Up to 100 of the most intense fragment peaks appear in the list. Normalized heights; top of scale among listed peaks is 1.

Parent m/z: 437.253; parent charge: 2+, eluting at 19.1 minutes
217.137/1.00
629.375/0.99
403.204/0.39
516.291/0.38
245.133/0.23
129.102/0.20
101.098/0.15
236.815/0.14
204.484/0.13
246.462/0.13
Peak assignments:
- 403.204: y(4)
- 516.291: y(5) +I
- 629.375: y(6) +L
- 245.133: b(2) +MI
- 217.137: a(2)
Ranking: {"MILIGNGR": 0.90}
PTMs: none
Chemical formula: C37H68N12O10S
Explained intensity: 80%
Cleavages seen: 3 of 7
Taxon: Eubacterium maltosivorans
Precursor neutral mass: 872.491 Da

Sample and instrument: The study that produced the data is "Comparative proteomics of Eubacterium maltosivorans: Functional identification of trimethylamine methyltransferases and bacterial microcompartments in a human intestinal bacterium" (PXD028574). This one is from Eubacterium maltosivorans. The digestion used trypsin. The peptide ions were fragmented by HCD; the mass spectrometer was Orbitrap Exploris 480.